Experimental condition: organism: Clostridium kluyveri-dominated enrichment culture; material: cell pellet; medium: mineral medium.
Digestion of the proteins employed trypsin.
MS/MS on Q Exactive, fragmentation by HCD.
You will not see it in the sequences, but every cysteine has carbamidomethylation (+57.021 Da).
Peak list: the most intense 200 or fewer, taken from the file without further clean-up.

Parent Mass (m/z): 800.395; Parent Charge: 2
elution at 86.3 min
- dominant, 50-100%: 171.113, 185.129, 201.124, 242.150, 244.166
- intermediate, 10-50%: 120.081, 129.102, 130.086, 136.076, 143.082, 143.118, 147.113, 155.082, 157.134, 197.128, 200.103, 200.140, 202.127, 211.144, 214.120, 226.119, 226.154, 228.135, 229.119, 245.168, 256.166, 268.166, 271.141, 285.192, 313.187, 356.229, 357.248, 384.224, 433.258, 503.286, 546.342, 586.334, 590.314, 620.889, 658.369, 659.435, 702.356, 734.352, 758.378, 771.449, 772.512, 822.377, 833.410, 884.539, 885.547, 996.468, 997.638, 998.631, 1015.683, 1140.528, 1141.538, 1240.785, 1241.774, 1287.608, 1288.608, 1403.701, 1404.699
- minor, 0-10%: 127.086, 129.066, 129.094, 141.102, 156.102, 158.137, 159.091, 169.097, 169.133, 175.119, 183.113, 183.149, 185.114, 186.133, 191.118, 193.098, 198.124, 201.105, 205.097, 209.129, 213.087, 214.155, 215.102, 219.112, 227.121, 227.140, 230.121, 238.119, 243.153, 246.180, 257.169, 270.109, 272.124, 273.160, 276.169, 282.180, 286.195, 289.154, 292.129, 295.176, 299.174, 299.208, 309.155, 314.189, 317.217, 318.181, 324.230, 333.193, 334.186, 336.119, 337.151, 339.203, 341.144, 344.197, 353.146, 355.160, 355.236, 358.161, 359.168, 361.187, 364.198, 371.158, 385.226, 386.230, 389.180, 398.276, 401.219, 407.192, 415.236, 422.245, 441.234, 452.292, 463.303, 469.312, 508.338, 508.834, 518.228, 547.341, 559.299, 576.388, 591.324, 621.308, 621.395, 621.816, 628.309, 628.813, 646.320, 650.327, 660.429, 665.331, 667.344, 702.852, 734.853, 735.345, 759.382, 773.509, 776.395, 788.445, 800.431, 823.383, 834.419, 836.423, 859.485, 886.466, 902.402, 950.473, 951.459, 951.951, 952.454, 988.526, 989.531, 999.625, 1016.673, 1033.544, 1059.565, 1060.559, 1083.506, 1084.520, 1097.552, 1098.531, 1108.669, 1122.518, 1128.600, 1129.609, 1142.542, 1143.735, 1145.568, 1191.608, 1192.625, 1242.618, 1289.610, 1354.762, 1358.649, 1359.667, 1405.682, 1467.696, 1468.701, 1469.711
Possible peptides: {"VAAAFGSYGWSGEAVK": "99%"}
Share of listed intensity explained: 30%
Bonds covered: 13 of 15
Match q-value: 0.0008
Residues the ladder does not order: V1-A2, G12-E13
Peak identities: 147.113 y1 +K; 246.180 y2 +V; 317.217 y3 +A; 503.286 y5 +GE; 590.314 y6 +S; 776.395 y7 +W; 833.410 y8 +G; 996.468 y9 +Y; 1083.506 y10 +S; 1140.528 y11 +G; 1287.608 y12 +F; 1358.649 y13 +A; 171.113 b2 +VA; 242.150 b3 +A; 313.187 b4 +A; 129.102 y1-H2O; 130.086 y1-NH3; 299.208 y3-H2O; 758.378 y7-H2O; 1122.518 y11-H2O; 295.176 b4-H2O; 143.118 a2; 214.155 a3; 285.192 a4; 214.120 internal AAA; 292.129 internal FGS; 361.187 internal AAAF; 120.081 F immonium; 136.076 Y immonium; 159.091 W immonium; 243.153 b3 iso1; 286.195 a4 iso1; 314.189 b4 iso1; 759.382 y7-H2O iso1; 834.419 y8 iso1; 1141.538 y11 iso1; 1142.542 y11 iso2; 1288.608 y12 iso1; 1289.610 y12 iso2